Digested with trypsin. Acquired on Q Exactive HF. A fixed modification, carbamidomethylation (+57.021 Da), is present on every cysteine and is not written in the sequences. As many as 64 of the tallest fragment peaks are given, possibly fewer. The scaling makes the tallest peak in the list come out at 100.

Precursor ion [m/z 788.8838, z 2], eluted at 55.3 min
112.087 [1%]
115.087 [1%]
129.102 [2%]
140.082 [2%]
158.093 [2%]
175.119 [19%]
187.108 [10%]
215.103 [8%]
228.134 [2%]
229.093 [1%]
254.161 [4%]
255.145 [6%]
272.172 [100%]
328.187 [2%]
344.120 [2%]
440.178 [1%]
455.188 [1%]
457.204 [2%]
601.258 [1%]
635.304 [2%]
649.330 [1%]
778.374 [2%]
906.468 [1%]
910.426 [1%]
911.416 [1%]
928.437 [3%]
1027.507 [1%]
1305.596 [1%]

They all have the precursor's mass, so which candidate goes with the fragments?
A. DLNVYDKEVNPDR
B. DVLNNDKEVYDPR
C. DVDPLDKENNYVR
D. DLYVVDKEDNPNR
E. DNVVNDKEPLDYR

Answer: B

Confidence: very high, 99%
Marked peaks: 112.087: immonium R-NH3, 158.093: y1-NH3, 175.119: y1, 187.108: a2, 215.103: b2, 228.134: int. LN, 229.093: int. NN, 254.161: y2-H2O, 255.145: y2-NH3, 272.172: y2, 328.187: b3, 344.120: int. NND, 457.204: int. LNND, 649.330: y5, 778.374: y6, 906.468: y7, 910.426: b8-H2O, 911.416: b8-NH3, 928.437: b8, 1027.507: b9, 1305.596: b11